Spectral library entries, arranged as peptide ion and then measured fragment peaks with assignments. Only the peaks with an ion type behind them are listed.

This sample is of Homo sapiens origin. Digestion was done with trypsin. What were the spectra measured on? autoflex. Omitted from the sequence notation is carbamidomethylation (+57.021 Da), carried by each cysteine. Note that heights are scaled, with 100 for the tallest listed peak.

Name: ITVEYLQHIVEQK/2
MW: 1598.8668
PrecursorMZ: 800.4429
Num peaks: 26
258.142 25 y2-NH3
275.167 25 y2
296.200 25 b3-H2O
330.163 15 int(TVE)
404.210 46 y3
443.247 33 b4
503.279 58 y4
606.309 60 b5
616.368 23 y5
643.831 20 y10²⁺
693.371 89 y11²⁺
693.873 100 y11²⁺ M+1
701.383 18 b6-H2O
743.892 43 y12²⁺
753.421 75 y6
791.434 28 precursor-H2O²⁺
791.924 25 precursor-NH3²⁺
792.431 42 precursor-NH3²⁺ M+1
864.458 18 y7-NH3
881.484 74 y7
984.506 24 b8
994.570 26 y8
1140.614 19 y9-NH3
1157.627 23 y9
1196.666 21 b10
1286.667 21 y10
ID confidence: secure, 99%

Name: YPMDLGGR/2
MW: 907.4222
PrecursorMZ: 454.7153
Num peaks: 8
373.187 19 y7²⁺
385.214 6 y4-NH3
402.242 38 y4
500.237 8 y5-NH3
517.273 69 y5
648.311 100 y6
728.352 4 y7-NH3
745.368 70 y7
ID confidence: secure, 99%

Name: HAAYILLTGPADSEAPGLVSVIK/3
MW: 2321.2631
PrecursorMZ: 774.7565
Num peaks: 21
341.144 6 int(GPAD)
443.197 7 b4
461.758 15 b9-H2O²⁺
545.804 9 b11-H2O²⁺
556.285 36 b5
655.840 20 b13²⁺
669.369 51 b6
691.880 19 y14²⁺
711.358 10 b14-H2O²⁺
715.470 6 y7
720.390 18 y15²⁺
770.912 13 y16²⁺
782.453 50 b7
812.518 100 y8
883.500 34 b8
883.561 47 y9
922.511 27 b9-H2O
940.522 45 b9
1012.599 15 y10
1099.634 11 y11
1108.605 10 b11
ID confidence: secure, 99%